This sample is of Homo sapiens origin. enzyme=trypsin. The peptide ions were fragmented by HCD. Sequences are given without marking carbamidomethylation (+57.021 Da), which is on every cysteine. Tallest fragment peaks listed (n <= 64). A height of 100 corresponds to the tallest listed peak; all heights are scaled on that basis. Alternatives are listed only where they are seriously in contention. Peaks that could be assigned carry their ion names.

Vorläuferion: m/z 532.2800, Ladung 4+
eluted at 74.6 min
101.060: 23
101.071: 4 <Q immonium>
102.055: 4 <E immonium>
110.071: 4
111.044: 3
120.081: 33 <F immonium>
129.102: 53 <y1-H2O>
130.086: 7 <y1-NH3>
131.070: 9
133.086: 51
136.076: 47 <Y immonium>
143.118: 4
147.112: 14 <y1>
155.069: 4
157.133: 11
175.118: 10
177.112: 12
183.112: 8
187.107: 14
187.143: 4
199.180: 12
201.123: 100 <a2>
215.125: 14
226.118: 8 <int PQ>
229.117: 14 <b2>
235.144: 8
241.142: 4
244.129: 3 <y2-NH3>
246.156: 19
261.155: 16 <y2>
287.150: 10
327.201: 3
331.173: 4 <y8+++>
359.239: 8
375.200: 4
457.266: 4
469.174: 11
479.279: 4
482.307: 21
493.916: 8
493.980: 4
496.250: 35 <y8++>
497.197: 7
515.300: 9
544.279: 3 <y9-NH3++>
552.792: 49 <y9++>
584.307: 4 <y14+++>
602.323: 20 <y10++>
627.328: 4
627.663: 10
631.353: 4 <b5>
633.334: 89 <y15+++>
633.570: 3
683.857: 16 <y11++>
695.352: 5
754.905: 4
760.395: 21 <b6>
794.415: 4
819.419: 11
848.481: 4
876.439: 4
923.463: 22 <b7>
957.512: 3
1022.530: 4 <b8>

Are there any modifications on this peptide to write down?
Negative.

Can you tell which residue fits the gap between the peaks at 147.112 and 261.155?
Delta = 114.043; match: asparagine (N) (residue mass 114.043).

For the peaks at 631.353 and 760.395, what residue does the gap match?
A difference of 129.042 is observed; it matches glutamate (E), residue mass 129.043.

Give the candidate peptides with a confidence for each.
DLFRVEYVIGRYPQENK
Chance of being right: 99%

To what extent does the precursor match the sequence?
Calculation gives m/z 532.2812, hence an error of -2.2 ppm.